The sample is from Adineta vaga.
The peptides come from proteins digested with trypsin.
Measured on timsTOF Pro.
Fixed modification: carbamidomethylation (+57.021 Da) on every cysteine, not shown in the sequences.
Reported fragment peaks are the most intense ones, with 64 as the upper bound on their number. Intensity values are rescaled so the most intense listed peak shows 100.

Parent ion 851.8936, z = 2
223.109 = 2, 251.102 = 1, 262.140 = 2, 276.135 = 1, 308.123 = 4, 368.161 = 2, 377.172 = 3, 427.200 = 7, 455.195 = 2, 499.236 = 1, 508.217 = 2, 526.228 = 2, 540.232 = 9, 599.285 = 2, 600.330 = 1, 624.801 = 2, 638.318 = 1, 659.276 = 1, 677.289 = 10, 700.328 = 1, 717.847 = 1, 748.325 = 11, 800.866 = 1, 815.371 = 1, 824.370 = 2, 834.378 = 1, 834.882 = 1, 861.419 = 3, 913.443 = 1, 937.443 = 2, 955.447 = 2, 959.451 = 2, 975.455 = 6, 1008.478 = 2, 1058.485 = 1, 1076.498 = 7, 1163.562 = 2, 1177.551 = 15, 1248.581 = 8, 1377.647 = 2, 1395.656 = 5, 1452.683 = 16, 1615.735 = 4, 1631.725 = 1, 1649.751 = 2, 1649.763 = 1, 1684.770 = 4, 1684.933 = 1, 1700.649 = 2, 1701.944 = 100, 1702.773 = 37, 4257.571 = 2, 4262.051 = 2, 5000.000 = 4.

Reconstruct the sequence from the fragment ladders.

Precursor at m/z 851.8936 and 2+, hence neutral mass 1701.773 Da.

y-ion series, C-terminus onward, starting at 19.018 (water plus a proton):
y2 262.140: +243.122 = a gap (could be D + K, or R + S, in either order)
y3 377.172: +115.032 = D
y4 540.232: +163.060 = Y
y5 677.289: +137.057 = H
y6 748.325: +71.036 = A
y7 861.419: +113.094 = L/I
y8 975.455: +114.036 = N
y9 1076.498: +101.043 = T
y10 1177.551: +101.053 = T
y11 1248.581: +71.030 = A
y12 1395.656: +147.075 = F
y13 1452.683: +57.027 = G
y14 1615.735: +163.052 = Y
From the end of the y ladder to the whole peptide (MH+): 87.04 = S

b ladder, read from the N-terminal end, beginning with a proton (1.007):
b2 251.102: +250.095 = a gap (could be S + Y, in either order)
b3 308.123: +57.021 = G
b4 455.195: +147.072 = F
b5 526.228: +71.033 = A
b ion 955.447: +429.219 = a gap (residues unknown)
b ion 1163.562: +208.115 = a gap (could be A + H, in either order)

These singly charged ions give only part of the sequence: SYGFATTNLAHYD{243.122}. L stands for leucine or isoleucine, which have the same mass.

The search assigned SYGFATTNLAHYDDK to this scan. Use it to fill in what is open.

The gap of 243.122 is DK, calculated 243.122.
Calculated mass 1701.763 Da; observed 1701.773 Da.

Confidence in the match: confident
Fragment matches:
- a2, 223.11
- b2, 251.10
- y2, 262.14
- int GFA, 276.14
- b3, 308.12
- int YGF, 368.16
- y3, 377.17
- a4, 427.20
- b4, 455.20
- b5-H2O, 508.22
- b5, 526.23
- y4, 540.23
- y11(2+), 624.80
- y5-H2O, 659.28
- y5, 677.29
- y13-H2O(2+), 717.85
- y6, 748.33
- b8-H2O, 824.37
- y7, 861.42
- b9-H2O, 937.44
- b9, 955.45
- y8, 975.46
- b10-H2O, 1008.48
- y9-H2O, 1058.49
- y9, 1076.50
- b11, 1163.56
- y10, 1177.55
- y11, 1248.58
- y12-H2O, 1377.65
- y12, 1395.66
- y13, 1452.68
- y14, 1615.74
- p, 1702.77